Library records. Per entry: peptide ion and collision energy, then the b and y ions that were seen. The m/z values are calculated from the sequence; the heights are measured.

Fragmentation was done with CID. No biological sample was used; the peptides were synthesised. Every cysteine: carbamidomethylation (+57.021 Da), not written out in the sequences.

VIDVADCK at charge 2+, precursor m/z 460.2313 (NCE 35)
147.113;1 = y(1)
213.160;25 = b(2)
296.642;1 = y(5)(2+)
307.143;7 = y(2)
328.187;10 = b(3)
354.155;1 = y(6)(2+)
410.697;1 = y(7)(2+)
422.170;7 = y(3)
427.255;10 = b(4)
493.208;20 = y(4)
498.292;4 = b(5)
592.276;9 = y(5)
613.319;6 = b(6)
707.303;100 = y(6)
773.350;1 = b(7)
820.387;3 = y(7)

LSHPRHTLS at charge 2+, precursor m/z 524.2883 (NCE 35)
201.123;2 = b(2)
219.134;1 = y(2)
229.124;1 = y(4)(2+)
320.182;19 = y(3)
338.182;22 = b(3)
355.701;4 = y(6)(2+)
364.701;1 = b(6)(2+)
415.225;34 = b(7)(2+)
424.230;92 = y(7)(2+)
457.241;32 = y(4)
467.746;22 = y(8)(2+)
471.767;91 = b(8)(2+)
591.336;4 = b(5)
613.342;3 = y(5)
710.394;100 = y(6)
728.395;9 = b(6)
829.443;3 = b(7)
847.453;4 = y(7)
934.485;1 = y(8)
942.527;1 = b(8)

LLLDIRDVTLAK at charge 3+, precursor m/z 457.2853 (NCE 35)
147.113;1 = y(1)
166.121;1 = y(3)(2+)
216.644;1 = y(4)(2+)
218.150;1 = y(2)
227.175;12 = b(2)
266.179;1 = y(5)(2+)
331.234;1 = y(3)
340.259;1 = b(3)
362.739;1 = b(6)(2+)
401.743;1 = y(7)(2+)
432.282;1 = y(4)
458.285;1 = y(8)(2+)
469.787;1 = b(8)(2+)
515.798;5 = y(9)(2+)
520.311;1 = b(9)(2+)
531.350;1 = y(5)
568.370;1 = b(5)
572.340;100 = y(10)(2+)
576.853;1 = b(10)(2+)
628.882;6 = y(11)(2+)
646.377;1 = y(6)
802.478;1 = y(7)
839.499;1 = b(7)
1143.673;1 = y(10)

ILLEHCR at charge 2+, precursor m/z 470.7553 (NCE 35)
175.119;8 = y(1)
227.175;36 = b(2)
301.129;2 = y(4)(2+)
335.150;14 = y(2)
340.259;9 = b(3)
357.671;84 = y(5)(2+)
414.213;46 = y(6)(2+)
601.251;45 = y(4)
606.361;8 = b(5)
714.335;100 = y(5)
766.392;2 = b(6)
827.419;6 = y(6)

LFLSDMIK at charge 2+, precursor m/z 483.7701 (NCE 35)
147.113;1 = y(1)
260.197;1 = y(2)
261.160;36 = b(2)
353.694;1 = y(6)(2+)
374.244;6 = b(3)
391.237;1 = y(3)
427.228;1 = y(7)(2+)
461.276;2 = b(4)
506.264;2 = y(4)
576.303;1 = b(5)
593.296;18 = y(5)
706.380;100 = y(6)
707.343;37 = b(6)
820.427;2 = b(7)
853.449;7 = y(7)

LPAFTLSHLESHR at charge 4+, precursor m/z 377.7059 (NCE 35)
156.593;1 = y(2)(2+)
175.119;1 = y(1)
200.109;3 = y(3)(2+)
211.144;2 = b(2)
260.137;1 = y(6)(3+)
282.181;1 = b(3)
289.147;2 = y(7)(3+)
312.178;1 = y(2)
321.172;1 = y(5)(2+)
326.842;1 = y(8)(3+)
360.525;1 = y(9)(3+)
389.701;3 = y(6)(2+)
399.210;1 = y(3)
409.547;2 = y(10)(3+)
429.250;1 = b(4)
433.217;18 = y(7)(2+)
433.226;18 = y(11)(3+)
434.240;2 = b(8)(2+)
445.235;1 = b(12)(3+)
465.577;100 = y(12)(3+)
489.759;9 = y(8)(2+)
490.782;2 = b(9)(2+)
528.253;1 = y(4)
530.297;3 = b(5)
540.283;15 = y(9)(2+)
555.303;4 = b(10)(2+)
613.817;7 = y(10)(2+)
641.337;1 = y(5)
643.381;1 = b(6)
649.336;2 = y(11)(2+)
667.349;1 = b(12)(2+)
865.427;1 = y(7)

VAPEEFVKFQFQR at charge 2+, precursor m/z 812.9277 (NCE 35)
303.178;1 = y(2)
397.208;1 = b(4)
427.238;1 = y(6)(2+)
450.246;4 = y(3)
524.279;1 = b(9)(2+)
526.251;2 = b(5)
550.306;1 = y(8)(2+)
578.305;7 = y(4)
588.308;1 = b(10)(2+)
614.827;4 = y(9)(2+)
661.843;1 = b(11)(2+)
673.319;5 = b(6)
679.349;1 = y(10)(2+)
725.373;26 = y(5)
727.875;100 = y(11)(2+)
763.394;9 = y(12)(2+)
772.388;9 = b(7)
853.468;16 = y(6)
900.483;2 = b(8)
952.536;8 = y(7)
1047.551;4 = b(9)
1099.605;8 = y(8)
1175.609;2 = b(10)
1228.647;2 = y(9)
1322.678;1 = b(11)
1357.690;1 = y(10)
1450.737;1 = b(12)
1454.743;2 = y(11)

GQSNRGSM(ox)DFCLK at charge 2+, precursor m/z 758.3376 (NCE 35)
260.197;8 = y(2)
273.119;1 = b(3)
300.646;1 = b(6)(2+)
344.162;1 = b(7)(2+)
387.162;1 = b(4)
415.183;1 = y(6)(2+)
420.228;13 = y(3)
475.193;2 = b(9)(2+)
487.210;1 = y(8)(2+)
543.263;11 = b(5)
548.727;6 = b(10)(2+)
565.260;3 = y(9)(2+)
567.296;100 = y(4)
600.285;3 = b(6)
622.282;3 = y(10)(2+)
628.743;8 = b(11)(2+)
665.798;12 = y(11)(2+)
682.323;8 = y(5)
685.285;5 = b(12)(2+)
687.317;6 = b(7)
829.358;4 = y(6)
834.352;8 = b(8)
916.390;2 = y(7)
949.379;81 = b(9)
973.412;8 = y(8)
1096.448;18 = b(10)
1129.513;1 = y(9)
1243.556;1 = y(10)
1256.478;16 = b(11)
1330.588;1 = y(11)
1369.562;17 = b(12)

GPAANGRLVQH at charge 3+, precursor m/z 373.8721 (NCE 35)
142.571;1 = y(2)(2+)
155.081;8 = b(2)
156.077;5 = y(1)
192.106;1 = y(3)(2+)
226.119;3 = b(3)
284.135;1 = y(2)
297.156;2 = b(4)
312.664;1 = b(7)(2+)
326.698;1 = y(5)(2+)
355.209;24 = y(6)(2+)
369.206;1 = b(8)(2+)
383.204;1 = y(3)
411.199;1 = b(5)
412.230;10 = y(7)(2+)
418.741;1 = b(9)(2+)
447.749;17 = y(8)(2+)
483.267;100 = y(9)(2+)
496.288;1 = y(4)
531.794;1 = y(10)(2+)
624.321;1 = b(7)
652.389;1 = y(5)
709.410;1 = y(6)
737.405;1 = b(8)
823.453;1 = y(7)
836.474;1 = b(9)
894.490;1 = y(8)

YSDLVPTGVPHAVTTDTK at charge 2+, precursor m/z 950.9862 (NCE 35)
363.187;1 = y(3)
366.130;5 = b(3)
464.235;1 = y(4)
479.214;5 = b(4)
485.254;1 = y(9)(2+)
563.299;1 = y(11)(2+)
565.283;3 = y(5)
578.282;11 = b(5)
613.822;1 = y(12)(2+)
619.314;1 = b(12)(2+)
662.349;16 = y(13)(2+)
664.351;2 = y(6)
675.335;1 = b(6)
711.883;4 = y(14)(2+)
719.372;1 = b(14)(2+)
735.388;2 = y(7)
768.425;3 = y(15)(2+)
776.383;1 = b(7)
825.938;1 = y(16)(2+)
827.410;1 = b(16)(2+)
833.404;2 = b(8)
869.455;1 = y(17)(2+)
872.447;1 = y(8)
877.933;1 = b(17)(2+)
932.472;15 = b(9)
969.500;26 = y(9)
1029.525;1 = b(10)
1068.568;2 = y(10)
1125.590;3 = y(11)
1166.584;1 = b(11)
1226.638;2 = y(12)
1237.621;2 = b(12)
1323.690;100 = y(13)
1336.690;3 = b(13)
1422.759;3 = y(14)
1437.737;1 = b(14)
1535.843;1 = y(15)
1538.785;1 = b(15)
1650.870;1 = y(16)
1653.812;4 = b(16)
1737.902;1 = y(17)
1754.859;1 = b(17)

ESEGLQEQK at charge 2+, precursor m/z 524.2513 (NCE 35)
147.113;1 = y(1)
217.082;2 = b(2)
275.171;10 = y(2)
323.182;3 = y(5)(2+)
346.124;4 = b(3)
403.146;2 = b(4)
404.214;36 = y(3)
416.214;18 = y(7)(2+)
459.730;6 = y(8)(2+)
516.230;100 = b(5)
532.273;59 = y(4)
644.289;2 = b(6)
645.357;9 = y(5)
702.378;26 = y(6)
773.331;4 = b(7)
831.421;7 = y(7)
901.390;5 = b(8)
918.453;1 = y(8)